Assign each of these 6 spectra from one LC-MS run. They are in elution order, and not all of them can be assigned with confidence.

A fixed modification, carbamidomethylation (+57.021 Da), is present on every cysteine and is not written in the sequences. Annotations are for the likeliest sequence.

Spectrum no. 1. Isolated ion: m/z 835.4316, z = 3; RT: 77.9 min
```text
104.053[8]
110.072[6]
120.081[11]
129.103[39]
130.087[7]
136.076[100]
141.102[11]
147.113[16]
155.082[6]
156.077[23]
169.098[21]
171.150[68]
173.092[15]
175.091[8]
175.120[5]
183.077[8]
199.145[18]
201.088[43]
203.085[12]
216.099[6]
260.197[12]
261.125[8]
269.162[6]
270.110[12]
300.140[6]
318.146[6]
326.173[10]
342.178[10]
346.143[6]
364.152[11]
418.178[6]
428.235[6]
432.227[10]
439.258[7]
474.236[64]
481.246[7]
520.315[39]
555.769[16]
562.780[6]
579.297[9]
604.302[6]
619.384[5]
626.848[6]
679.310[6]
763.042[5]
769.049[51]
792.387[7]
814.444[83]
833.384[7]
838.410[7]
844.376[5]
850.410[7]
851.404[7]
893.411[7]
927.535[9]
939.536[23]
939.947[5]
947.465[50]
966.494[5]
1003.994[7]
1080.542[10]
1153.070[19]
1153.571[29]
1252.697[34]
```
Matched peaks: 147.113 y1, 260.197 y2, 520.315 y4, 619.384 y5, 966.494 y8, 1080.542 y9, 1153.070 y19++, 769.049 y19+++, 199.145 b2, 129.103 y1-H2O, 130.087 y1-NH3, 171.150 a2, 300.140 int. PAM, 326.173 int. EVP, 428.235 int. PAMK, 104.053 immonium M, 120.081 immonium F, 136.076 immonium Y, 1153.571 y19++ isotope
Call: VVPAMKEEFKYTNSMEVPYLK via the M+1 peak (prob. 0.90)
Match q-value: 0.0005 | Organism: Marchantia polymorpha

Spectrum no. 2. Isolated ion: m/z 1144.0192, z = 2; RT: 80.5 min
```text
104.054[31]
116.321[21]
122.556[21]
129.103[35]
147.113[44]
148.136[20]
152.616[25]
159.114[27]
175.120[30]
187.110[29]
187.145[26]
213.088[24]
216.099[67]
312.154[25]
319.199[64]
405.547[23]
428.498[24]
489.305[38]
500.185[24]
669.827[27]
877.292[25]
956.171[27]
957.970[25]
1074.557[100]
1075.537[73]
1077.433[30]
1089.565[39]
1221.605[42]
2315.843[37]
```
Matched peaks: 147.113 y1, 319.199 y3, 489.305 y5, 1074.557 y10, 216.099 b2, 129.103 y1-H2O, 104.054 immonium M
Call: QSMSTEEASNFPEEMVAVTAK via the M+1 peak (prob. 0.90)
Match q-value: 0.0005

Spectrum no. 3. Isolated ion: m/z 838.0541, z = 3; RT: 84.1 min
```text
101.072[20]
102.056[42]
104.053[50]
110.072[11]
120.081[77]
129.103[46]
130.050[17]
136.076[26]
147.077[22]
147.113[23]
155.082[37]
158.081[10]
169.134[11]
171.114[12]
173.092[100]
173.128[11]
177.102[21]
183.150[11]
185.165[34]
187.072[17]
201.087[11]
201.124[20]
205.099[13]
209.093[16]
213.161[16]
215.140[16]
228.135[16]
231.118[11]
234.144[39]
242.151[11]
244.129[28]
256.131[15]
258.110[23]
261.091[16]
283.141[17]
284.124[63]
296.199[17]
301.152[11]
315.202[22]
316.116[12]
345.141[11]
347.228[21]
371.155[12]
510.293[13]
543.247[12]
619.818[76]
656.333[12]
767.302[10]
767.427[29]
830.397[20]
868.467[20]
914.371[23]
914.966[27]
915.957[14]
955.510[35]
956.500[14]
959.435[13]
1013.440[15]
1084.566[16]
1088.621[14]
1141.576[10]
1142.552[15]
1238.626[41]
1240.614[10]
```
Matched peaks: 147.113 y1, 234.144 y2, 347.228 y3, 510.293 y4, 767.427 y7, 868.467 y8, 955.510 y9, 1084.566 y10, 1141.576 y11, 1238.626 y12, 619.818 y12++, 767.302 b7, 914.371 b8, 1013.440 b9, 129.103 y1-H2O, 284.124 int. EPG, 345.141 int. SEQ, 371.155 int. PGES, 101.072 immonium Q, 102.056 immonium E, 104.053 immonium M, 120.081 immonium F, 136.076 immonium Y
Call: MGSFSEQFVMEPGESTGSLYISK via the M+1 peak (prob. 0.99)
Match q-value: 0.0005

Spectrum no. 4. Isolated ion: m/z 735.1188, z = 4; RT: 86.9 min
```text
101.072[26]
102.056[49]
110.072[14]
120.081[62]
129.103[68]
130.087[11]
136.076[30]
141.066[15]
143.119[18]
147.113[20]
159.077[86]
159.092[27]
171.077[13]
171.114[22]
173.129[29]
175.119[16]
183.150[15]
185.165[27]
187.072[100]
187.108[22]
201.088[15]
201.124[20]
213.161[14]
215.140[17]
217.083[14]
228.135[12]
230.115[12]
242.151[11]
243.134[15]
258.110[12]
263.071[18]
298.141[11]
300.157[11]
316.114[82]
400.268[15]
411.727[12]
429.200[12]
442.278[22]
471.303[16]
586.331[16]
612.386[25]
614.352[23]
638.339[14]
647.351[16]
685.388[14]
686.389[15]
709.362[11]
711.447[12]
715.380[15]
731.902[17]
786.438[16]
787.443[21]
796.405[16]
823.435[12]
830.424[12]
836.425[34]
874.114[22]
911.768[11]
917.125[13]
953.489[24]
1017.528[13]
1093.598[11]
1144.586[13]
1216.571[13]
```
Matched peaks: 147.113 y1, 614.352 y5, 685.388 y6, 411.727 y7++, 1093.598 y10, 731.902 y14++, 953.489 y17++, 1017.528 y18++, 836.425 y22+++, 874.114 y23+++, 917.125 y24+++, 187.072 b2, 316.114 b3, 429.200 b4, 129.103 y1-H2O, 130.087 y1-NH3, 638.339 y12-NH3++, 159.077 a2, 300.157 int. EAV, 101.072 immonium Q, 102.056 immonium E, 110.072 immonium H, 159.092 immonium W, 686.389 y6 isotope
Call: DAELSEEQKWQEAVQASLAHAPQLEK via the M+2 peak (prob. 0.90)
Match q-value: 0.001

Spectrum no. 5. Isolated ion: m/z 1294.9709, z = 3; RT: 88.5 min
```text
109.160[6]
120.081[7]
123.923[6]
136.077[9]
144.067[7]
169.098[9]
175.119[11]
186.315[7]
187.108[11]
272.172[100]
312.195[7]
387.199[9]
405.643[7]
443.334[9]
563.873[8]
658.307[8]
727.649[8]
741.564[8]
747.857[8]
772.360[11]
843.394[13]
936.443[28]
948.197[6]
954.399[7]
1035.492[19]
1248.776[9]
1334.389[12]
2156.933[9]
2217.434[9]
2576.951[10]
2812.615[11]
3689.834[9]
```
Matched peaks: 175.119 y1, 272.172 y2, 387.199 y3, 658.307 y6, 772.360 y7, 843.394 y8, 936.443 y19++, 1035.492 y21++, 169.098 int. PA, 136.077 immonium Y
Call: LTGSQALELDLEHYEIPTPASGPTGAQYVANAAEDPR via the M+1 peak (prob. 0.60); else other (prob. 0.40)

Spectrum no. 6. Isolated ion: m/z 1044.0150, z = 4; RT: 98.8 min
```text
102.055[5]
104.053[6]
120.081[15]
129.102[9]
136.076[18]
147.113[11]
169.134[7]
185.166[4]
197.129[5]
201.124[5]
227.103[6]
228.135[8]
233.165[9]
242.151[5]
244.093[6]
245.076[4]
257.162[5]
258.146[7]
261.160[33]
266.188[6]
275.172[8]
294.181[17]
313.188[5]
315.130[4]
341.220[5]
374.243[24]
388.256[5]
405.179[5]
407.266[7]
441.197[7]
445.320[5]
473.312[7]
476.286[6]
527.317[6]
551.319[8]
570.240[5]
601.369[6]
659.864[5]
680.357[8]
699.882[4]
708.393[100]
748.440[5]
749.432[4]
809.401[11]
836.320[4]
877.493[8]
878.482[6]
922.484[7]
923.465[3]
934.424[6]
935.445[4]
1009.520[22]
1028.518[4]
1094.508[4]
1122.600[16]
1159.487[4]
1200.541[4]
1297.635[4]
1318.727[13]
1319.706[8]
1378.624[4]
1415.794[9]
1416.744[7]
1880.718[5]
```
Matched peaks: 147.113 y1, 275.172 y2, 388.256 y3, 551.319 y4, 680.357 y5, 809.401 y6, 922.484 y7, 1009.520 y8, 1122.600 y9, 1318.727 y11, 659.864 y11++, 1415.794 y12, 708.393 y12++, 261.160 b2, 374.243 b3, 473.312 b4, 601.369 b5, 748.440 b6, 877.493 b7, 1378.624 b23++, 129.102 y1-H2O, 257.162 y2-H2O, 258.146 y2-NH3, 699.882 y12-NH3++, 233.165 a2, 445.320 a4, 169.134 int. PV-CO, 197.129 int. PV, 201.124 int. LS, 227.103 int. EP, 228.135 int. VQ, 242.151 int. LQ, 245.076 int. ED, 294.181 int. PPV, 341.220 int. LVQ, 405.179 int. QFE, 407.266 int. PPVL, 441.197 int. PDID, 570.240 int. PDIDE, 102.055 immonium E, 104.053 immonium M, 120.081 immonium F, 136.076 immonium Y
Call: LFLVQFEPEYAMEDFGRNPDIDEPPVLSLEEYLQK via the M+2 peak (prob. 0.95)
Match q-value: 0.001

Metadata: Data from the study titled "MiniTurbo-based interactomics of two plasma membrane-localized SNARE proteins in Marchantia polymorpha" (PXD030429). In terms of species, the sample is from Marchantia polymorpha. Digestion: trypsin. Instrument: Q Exactive; fragmentation: HCD.